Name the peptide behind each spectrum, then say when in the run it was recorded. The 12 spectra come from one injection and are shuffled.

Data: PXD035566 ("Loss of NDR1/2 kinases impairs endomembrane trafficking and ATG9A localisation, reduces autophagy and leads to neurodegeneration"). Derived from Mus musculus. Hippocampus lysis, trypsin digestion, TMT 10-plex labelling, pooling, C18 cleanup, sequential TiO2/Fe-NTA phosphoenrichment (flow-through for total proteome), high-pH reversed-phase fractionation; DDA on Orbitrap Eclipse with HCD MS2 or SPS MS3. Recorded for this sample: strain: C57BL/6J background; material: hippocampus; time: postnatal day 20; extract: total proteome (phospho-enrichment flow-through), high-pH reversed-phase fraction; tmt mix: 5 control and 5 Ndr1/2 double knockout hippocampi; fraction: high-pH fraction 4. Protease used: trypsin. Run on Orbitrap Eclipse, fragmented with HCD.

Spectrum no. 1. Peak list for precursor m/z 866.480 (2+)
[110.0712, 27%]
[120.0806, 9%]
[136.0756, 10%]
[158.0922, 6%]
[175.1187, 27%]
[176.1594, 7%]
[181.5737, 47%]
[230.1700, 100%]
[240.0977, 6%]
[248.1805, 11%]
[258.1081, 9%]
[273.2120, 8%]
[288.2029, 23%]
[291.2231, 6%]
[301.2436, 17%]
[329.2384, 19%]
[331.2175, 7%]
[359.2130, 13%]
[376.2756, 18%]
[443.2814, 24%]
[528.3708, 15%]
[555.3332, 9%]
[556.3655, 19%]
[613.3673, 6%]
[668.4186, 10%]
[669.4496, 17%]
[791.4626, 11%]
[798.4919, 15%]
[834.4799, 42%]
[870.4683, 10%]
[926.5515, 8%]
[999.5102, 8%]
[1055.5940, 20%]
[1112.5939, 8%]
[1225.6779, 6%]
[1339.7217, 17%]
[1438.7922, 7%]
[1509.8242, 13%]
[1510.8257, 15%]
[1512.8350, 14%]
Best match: [TMT6plex]-VNLLEQELM[Oxidation]ELR, almost certain, 99%
Marked peaks: 158.0922 y1-NH3, 175.1187 y1, 230.1700 whole tag, 288.2029 y2, 301.2436 a1, 329.2384 b1, 443.2814 b2, 528.3708 a3, 556.3655 b3, 613.3673 y5-CH4SO, 669.4496 b4, 798.4919 b5, 834.4799 p-CH4SO^2, 870.4683 y7-CH4SO, 926.5515 b6, 999.5102 y8-CH4SO, 1055.5940 b7, 1112.5939 y9-CH4SO, 1225.6779 y10-CH4SO, 1339.7217 y11-CH4SO
tR = 143.2 min

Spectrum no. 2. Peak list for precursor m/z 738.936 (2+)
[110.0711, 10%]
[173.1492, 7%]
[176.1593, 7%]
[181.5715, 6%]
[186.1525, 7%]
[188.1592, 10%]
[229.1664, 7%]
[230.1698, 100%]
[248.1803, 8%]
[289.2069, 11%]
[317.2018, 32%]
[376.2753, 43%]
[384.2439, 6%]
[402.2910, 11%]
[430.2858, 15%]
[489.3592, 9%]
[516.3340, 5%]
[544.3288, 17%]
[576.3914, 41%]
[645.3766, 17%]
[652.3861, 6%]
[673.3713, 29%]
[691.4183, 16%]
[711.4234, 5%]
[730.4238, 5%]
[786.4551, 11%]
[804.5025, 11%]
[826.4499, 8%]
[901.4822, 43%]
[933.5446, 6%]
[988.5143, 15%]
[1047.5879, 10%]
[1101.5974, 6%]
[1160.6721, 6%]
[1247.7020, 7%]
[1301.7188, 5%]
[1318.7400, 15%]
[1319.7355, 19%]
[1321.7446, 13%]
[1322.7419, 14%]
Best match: [TMT6plex]-SLNELDSLK[TMT6plex], almost certain, 99%
Marked peaks: 230.1698 whole tag, 289.2069 a1, 317.2018 b1, 376.2753 y1, 402.2910 a2, 430.2858 b2, 489.3592 y2, 516.3340 a3, 544.3288 b3, 576.3914 y3, 645.3766 a4, 673.3713 b4, 691.4183 y4, 730.4238 p-NH3^2, 786.4551 b5, 804.5025 y5, 901.4822 b6, 933.5446 y6, 988.5143 b7, 1047.5879 y7, 1101.5974 b8, 1160.6721 y8
tR = 94.0 min

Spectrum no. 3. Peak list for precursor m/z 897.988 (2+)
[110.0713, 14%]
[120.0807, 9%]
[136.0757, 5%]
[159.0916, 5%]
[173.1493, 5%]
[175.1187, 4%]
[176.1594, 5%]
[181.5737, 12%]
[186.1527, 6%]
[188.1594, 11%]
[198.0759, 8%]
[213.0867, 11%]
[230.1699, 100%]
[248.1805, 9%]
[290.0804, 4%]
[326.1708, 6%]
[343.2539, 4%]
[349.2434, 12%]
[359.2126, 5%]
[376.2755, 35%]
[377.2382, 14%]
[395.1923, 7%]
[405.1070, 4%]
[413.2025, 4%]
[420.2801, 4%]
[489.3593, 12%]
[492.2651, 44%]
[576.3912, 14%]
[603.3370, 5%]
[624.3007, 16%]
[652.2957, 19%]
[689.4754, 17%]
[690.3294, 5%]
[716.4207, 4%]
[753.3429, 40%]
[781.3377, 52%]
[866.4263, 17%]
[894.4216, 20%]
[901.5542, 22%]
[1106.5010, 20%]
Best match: [TMT6plex]-FDC[Carbamidomethyl]ELPDISLK[TMT6plex], almost certain, 99%
Marked peaks: 120.0807 F immonium, 213.0867 int(PD), 230.1699 whole tag, 290.0804 int(C[Carbamidomethyl]E), 326.1708 int(LPD), 349.2434 a1, 376.2755 y1, 377.2382 b1, 405.1070 int(DC[Carbamidomethyl]E), 413.2025 int(PDIS), 489.3593 y2, 492.2651 b2, 576.3912 y3, 624.3007 a3, 652.2957 b3, 689.4754 y4, 753.3429 a4, 781.3377 b4, 866.4263 a5, 894.4216 b5, 901.5542 y6, 1106.5010 b7
tR = 125.7 min

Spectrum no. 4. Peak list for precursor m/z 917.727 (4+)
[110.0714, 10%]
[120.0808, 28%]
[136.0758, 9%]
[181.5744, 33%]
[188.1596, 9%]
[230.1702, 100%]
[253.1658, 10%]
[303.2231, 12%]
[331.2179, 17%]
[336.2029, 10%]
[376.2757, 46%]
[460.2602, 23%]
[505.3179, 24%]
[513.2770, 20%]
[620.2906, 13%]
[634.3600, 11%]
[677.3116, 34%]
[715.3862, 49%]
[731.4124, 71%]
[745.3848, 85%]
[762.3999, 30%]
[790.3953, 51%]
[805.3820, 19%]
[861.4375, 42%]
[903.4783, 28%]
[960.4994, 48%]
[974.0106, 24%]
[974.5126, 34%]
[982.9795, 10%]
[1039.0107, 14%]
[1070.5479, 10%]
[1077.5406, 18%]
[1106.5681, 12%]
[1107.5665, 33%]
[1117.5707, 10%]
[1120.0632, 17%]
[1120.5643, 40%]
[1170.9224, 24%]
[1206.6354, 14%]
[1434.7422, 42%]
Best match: [TMT6plex]-TEC[Carbamidomethyl]GLLGFVLDLRQDYEPVRSQMPEEK[TMT6plex], almost certain, 99%
Marked peaks: 120.0808 F immonium, 136.0758 Y immonium, 230.1702 whole tag, 253.1658 y2^2, 303.2231 a1, 331.2179 b1, 376.2757 y1, 460.2602 b2, 505.3179 y2, 513.2770 int(DLRQ), 620.2906 b3, 634.3600 y3, 677.3116 b4, 715.3862 y10^2, 731.4124 y4, 745.3848 y16^3, 762.3999 a5, 790.3953 b5, 861.4375 y12^2, 903.4783 b6, 960.4994 b7, 974.0106 b15^2, 974.5126 b15^2 M+1, 982.9795 y14^2, 1077.5406 y7, 1107.5665 b8, 1117.5707 y16^2, 1120.0632 b17^2, 1120.5643 b17^2 M+1, 1206.6354 b9, 1434.7422 b11
tR = 144.5 min

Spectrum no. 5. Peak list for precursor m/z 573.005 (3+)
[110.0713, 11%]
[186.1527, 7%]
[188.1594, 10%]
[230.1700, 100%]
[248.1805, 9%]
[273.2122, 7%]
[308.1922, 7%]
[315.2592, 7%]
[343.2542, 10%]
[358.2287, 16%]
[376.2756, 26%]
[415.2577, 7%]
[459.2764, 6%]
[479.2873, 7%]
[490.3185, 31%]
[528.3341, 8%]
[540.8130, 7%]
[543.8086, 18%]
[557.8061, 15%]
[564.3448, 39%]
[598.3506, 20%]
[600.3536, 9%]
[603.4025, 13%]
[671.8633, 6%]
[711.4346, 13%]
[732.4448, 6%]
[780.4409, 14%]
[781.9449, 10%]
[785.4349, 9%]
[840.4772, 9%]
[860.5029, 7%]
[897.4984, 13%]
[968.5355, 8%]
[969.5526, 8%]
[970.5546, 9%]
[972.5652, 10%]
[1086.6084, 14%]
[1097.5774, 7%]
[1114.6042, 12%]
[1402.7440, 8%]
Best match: [TMT6plex]-QTRLEGAEINK[TMT6plex], almost certain, 99%
Marked peaks: 230.1700 whole tag, 308.1922 b3^2, 358.2287 b1, 376.2756 y1, 459.2764 b2, 490.3185 y2, 557.8061 b8^2, 598.3506 b3-NH3, 603.4025 y3, 711.4346 b4-NH3, 732.4448 y4, 840.4772 b5-NH3, 860.5029 y6, 897.4984 b6-NH3, 968.5355 b7-NH3, 1086.6084 a8, 1097.5774 b8-NH3, 1114.6042 b8
tR = 43.1 min

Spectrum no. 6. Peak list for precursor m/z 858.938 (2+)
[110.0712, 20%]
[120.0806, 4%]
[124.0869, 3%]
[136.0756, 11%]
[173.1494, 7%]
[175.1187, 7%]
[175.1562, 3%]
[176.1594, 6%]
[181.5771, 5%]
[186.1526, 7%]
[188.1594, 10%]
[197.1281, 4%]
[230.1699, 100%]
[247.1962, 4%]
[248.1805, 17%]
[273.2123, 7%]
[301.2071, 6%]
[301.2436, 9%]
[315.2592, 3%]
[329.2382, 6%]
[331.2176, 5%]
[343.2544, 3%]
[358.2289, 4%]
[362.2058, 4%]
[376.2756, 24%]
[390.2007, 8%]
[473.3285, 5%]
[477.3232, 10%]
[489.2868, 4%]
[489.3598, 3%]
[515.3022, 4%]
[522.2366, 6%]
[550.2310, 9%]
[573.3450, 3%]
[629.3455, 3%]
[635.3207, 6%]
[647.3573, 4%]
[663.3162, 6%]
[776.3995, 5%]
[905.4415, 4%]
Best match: [TMT6plex]-C[Carbamidomethyl]C[Carbamidomethyl]LLEGYDTK[TMT6plex], almost certain, 99%
Marked peaks: 136.0756 Y immonium, 230.1699 whole tag, 362.2058 a1, 376.2756 y1, 390.2007 b1, 477.3232 y2, 522.2366 a2, 550.2310 b2, 635.3207 a3, 663.3162 b3, 776.3995 b4, 905.4415 b5
tR = 85.5 min

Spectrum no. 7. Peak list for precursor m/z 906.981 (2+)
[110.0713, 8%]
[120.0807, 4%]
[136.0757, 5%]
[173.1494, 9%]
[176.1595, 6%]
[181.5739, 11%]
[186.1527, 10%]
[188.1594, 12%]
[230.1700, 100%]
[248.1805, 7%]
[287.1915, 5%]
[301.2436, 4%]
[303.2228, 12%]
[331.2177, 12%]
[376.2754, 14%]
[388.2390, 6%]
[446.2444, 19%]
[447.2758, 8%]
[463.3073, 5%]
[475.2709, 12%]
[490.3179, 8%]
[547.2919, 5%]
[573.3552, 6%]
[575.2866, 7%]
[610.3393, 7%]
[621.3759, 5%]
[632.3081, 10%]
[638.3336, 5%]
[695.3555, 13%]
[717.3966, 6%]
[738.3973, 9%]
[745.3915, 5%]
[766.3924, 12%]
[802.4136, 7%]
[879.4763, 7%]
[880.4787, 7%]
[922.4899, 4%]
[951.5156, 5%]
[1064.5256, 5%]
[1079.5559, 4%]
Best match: [TMT6plex]-TDEGLGFNIM[Oxidation]GGK[TMT6plex], almost certain, 99%
Marked peaks: 120.0807 F immonium, 230.1700 whole tag, 303.2228 a1, 331.2177 b1, 376.2754 y1, 446.2444 b2, 490.3179 y3, 547.2919 a3, 573.3552 y4-CH4SO, 575.2866 b3, 632.3081 b4, 717.3966 a5, 745.3915 b5, 802.4136 b6
Probable co-eluting peptide: [TMT6plex]-TGSYGALAEISASK[TMT6plex] [z=2] - 388.2390 b2, 463.3073 y2, 475.2709 b3, 621.3759 y4, 638.3336 b4, 695.3555 b5, 766.3924 b6, 879.4763 b7, 1079.5559 b9
tR = 92.2 min

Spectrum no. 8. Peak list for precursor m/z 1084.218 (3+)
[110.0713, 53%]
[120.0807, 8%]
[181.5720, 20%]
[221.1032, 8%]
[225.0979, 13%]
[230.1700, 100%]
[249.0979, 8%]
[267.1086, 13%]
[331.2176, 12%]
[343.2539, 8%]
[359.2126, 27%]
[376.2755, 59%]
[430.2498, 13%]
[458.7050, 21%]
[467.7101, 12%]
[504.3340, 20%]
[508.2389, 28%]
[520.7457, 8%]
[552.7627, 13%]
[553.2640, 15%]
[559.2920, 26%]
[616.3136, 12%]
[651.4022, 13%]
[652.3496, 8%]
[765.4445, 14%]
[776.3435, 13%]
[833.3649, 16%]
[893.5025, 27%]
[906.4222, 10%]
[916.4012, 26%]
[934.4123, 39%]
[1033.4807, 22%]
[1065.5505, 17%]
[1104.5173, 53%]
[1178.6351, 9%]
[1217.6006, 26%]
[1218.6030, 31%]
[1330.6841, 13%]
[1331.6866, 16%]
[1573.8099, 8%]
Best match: [TMT6plex]-EAEGC[Carbamidomethyl]GTVALLLEHSFELGDGANFQK[TMT6plex], almost certain, 99%
Marked peaks: 110.0713 H immonium, 120.0807 F immonium, 225.0979 int(HS), 230.1700 whole tag, 249.0979 int(EH-H2O), 267.1086 int(EH), 331.2176 a1, 359.2126 b1, 376.2755 y1, 430.2498 b2, 504.3340 y2, 559.2920 b3, 616.3136 b4, 651.4022 y3, 765.4445 y4, 776.3435 b5, 833.3649 b6, 893.5025 y6, 906.4222 a7, 916.4012 b7-H2O, 934.4123 b7, 1033.4807 b8, 1065.5505 y8, 1104.5173 b9, 1178.6351 y9, 1217.6006 b10, 1218.6030 b10 M+1, 1330.6841 b11, 1331.6866 b11 M+1
tR = 148.5 min

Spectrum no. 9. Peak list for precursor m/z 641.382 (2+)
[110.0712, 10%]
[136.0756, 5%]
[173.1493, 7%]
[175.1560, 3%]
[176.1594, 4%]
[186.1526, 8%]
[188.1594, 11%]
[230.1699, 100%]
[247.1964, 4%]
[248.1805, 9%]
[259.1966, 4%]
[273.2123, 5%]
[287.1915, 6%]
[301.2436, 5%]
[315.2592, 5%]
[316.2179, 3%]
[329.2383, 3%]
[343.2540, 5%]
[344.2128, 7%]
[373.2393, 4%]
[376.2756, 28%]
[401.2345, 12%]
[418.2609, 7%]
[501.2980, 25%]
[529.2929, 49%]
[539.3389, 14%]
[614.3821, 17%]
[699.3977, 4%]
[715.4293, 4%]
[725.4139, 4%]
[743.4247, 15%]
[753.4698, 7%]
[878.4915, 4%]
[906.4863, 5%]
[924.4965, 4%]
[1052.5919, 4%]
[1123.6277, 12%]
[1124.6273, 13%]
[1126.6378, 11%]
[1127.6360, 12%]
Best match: [TMT6plex]-GGGQITYK[TMT6plex], almost certain, 99%
Marked peaks: 136.0756 Y immonium, 230.1699 whole tag, 259.1966 a1, 287.1915 b1, 316.2179 a2, 344.2128 b2, 373.2393 a3, 376.2756 y1, 401.2345 b3, 501.2980 a4, 529.2929 b4, 539.3389 y2, 715.4293 a6, 725.4139 b6-H2O, 743.4247 b6, 753.4698 y4, 878.4915 a7, 906.4863 b7
tR = 43.2 min

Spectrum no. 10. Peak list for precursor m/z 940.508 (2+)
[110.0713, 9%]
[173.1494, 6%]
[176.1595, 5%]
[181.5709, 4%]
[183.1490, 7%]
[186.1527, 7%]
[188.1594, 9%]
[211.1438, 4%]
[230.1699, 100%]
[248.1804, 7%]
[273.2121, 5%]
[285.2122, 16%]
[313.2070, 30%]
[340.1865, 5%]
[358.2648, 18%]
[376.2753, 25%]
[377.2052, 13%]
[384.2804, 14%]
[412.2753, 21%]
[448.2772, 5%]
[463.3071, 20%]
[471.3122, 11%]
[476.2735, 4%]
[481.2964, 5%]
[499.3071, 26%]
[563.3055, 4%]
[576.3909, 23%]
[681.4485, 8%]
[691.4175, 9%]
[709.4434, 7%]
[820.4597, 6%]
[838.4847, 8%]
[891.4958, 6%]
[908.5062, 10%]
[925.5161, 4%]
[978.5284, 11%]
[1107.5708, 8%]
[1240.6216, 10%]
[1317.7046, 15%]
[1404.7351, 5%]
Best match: [TMT6plex]-M[Oxidation]VSPIESAEDLSK[TMT6plex], almost certain, 99%
Marked peaks: 230.1699 whole tag, 340.1865 int(PIE), 358.2648 y1-H2O, 376.2753 y1, 377.2052 b1, 412.2753 b2-CH4SO, 448.2772 a2, 463.3071 y2, 476.2735 b2, 499.3071 b3-CH4SO, 563.3055 b3, 576.3909 y3, 691.4175 y4, 709.4434 b5-CH4SO, 820.4597 y5, 838.4847 b6-CH4SO, 891.4958 y6, 908.5062 p-CH4SO^2, 925.5161 b7-CH4SO, 978.5284 y7, 1107.5708 y8, 1240.6216 b10-CH4SO, 1317.7046 y10, 1404.7351 y11
tR = 88.8 min

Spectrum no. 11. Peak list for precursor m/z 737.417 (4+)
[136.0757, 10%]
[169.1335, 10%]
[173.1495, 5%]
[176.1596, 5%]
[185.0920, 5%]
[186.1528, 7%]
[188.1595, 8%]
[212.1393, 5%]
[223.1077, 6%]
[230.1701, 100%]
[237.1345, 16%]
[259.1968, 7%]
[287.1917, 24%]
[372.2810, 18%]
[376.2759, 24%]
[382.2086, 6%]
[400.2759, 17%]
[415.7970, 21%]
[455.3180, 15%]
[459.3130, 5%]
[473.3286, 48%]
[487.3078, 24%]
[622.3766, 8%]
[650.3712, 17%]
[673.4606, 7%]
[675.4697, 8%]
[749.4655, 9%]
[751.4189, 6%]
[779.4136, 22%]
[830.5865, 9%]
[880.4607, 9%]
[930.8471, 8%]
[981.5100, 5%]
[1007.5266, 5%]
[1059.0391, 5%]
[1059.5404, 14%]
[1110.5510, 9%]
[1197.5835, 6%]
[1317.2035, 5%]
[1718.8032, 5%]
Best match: [TMT6plex]-GLSYETTESPRPVGQVADK[TMT6plex]PK[TMT6plex], almost certain, 99%
Marked peaks: 136.0757 Y immonium, 185.0920 int(SP), 230.1701 whole tag, 259.1968 a1, 287.1917 b1, 372.2810 a2, 376.2759 y1, 382.2086 int(PVGQ), 400.2759 b2, 415.7970 y3^2, 455.3180 y2-H2O, 459.3130 a3, 473.3286 y2, 487.3078 b3, 622.3766 a4, 650.3712 b4, 751.4189 a5, 779.4136 b5, 830.5865 y3, 880.4607 b6, 981.5100 b7, 1059.0391 b18^2, 1110.5510 b8, 1197.5835 b9
tR = 60.8 min

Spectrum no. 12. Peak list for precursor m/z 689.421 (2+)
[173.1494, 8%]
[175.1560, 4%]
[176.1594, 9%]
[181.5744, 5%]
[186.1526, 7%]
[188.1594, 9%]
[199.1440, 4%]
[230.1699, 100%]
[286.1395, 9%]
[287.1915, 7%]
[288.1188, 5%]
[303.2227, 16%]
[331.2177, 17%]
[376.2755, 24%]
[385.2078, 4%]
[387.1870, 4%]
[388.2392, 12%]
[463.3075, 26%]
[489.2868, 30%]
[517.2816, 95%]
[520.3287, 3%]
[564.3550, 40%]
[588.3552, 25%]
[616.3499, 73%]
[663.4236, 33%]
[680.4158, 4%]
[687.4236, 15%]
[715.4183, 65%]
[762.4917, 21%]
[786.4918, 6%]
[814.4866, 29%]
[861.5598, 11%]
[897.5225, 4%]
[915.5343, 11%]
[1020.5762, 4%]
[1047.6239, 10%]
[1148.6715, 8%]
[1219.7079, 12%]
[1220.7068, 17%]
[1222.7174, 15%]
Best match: [TMT6plex]-TGEVVVTSK[TMT6plex], almost certain, 99%
Marked peaks: 199.1440 int(VV), 230.1699 whole tag, 286.1395 int(GEV), 303.2227 a1, 331.2177 b1, 376.2755 y1, 385.2078 int(GEVV), 388.2392 b2, 463.3075 y2, 489.2868 a3, 517.2816 b3, 564.3550 y3, 588.3552 a4, 616.3499 b4, 663.4236 y4, 680.4158 p-H2O^2, 687.4236 a5, 715.4183 b5, 762.4917 y5, 786.4918 a6, 814.4866 b6, 861.5598 y6, 897.5225 b7-H2O, 915.5343 b7, 1047.6239 y8
tR = 51.2 min